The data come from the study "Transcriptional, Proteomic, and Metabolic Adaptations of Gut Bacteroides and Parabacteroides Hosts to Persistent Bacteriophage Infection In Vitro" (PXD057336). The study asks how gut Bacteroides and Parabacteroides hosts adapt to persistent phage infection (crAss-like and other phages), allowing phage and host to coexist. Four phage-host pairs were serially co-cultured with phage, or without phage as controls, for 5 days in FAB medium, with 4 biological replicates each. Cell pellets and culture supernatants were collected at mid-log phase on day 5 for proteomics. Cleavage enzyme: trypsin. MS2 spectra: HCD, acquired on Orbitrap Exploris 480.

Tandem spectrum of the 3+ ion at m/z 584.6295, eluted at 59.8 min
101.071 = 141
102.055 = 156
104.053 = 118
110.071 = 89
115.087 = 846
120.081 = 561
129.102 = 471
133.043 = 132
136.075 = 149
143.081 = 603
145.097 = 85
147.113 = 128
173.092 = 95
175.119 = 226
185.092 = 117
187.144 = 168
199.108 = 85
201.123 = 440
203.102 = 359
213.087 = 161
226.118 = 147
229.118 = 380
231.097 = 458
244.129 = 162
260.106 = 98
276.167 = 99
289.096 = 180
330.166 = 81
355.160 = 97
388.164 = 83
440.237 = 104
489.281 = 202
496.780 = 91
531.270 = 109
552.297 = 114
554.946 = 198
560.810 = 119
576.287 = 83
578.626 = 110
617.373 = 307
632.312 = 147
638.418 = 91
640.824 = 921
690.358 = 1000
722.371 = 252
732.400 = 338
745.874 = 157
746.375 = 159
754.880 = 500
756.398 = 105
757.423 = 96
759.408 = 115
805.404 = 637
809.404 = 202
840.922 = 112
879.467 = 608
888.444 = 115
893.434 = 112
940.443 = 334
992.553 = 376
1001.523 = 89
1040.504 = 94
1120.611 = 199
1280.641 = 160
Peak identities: 690.358: y11²⁺, 640.824: y10²⁺, 115.087: a2, 805.404: y13²⁺, 879.467: y7, 143.081: b2, 120.081: imm(F), 754.880: y12²⁺, 231.097: TE internal, 201.123: VT internal, 229.118: EV internal, 992.553: y8, 203.102: TE-CO internal, 732.400: y6, 617.373: y5, 175.119: y1, 489.281: y4, 1120.611: y9, 289.096: C[+57.0215]Q internal, 244.129: b3, 213.087: TE-H2O internal, 1280.641: y10, 746.375: y12-H2O²⁺ isotope, 745.874: y12-H2O²⁺, 102.055: imm(E), 226.118: b3-H2O, 101.071: imm(Q), 133.043: imm(C(cam)), 560.810: y9²⁺, 552.297: y9-NH3²⁺, 840.922: y14²⁺, 578.626: parent-H2O³⁺, 440.237: y7²⁺, 276.167: y2, 260.106: VC[+57.0215] internal, 355.160: b4-H2O, 173.092: AT internal, 496.780: y8²⁺, 145.097: AT-CO internal, 388.164: VC[+57.0215]Q internal, 330.166: TEV internal
Plausible peptides:
* AATEVC[+57.0215]QLFDKNVTR (0.99)
Formula: C74H122N22O25S
Mass error: -0.3 ppm
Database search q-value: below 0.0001
Neutral mass: 1750.867 Da
Stretches of unproven order: N12-V13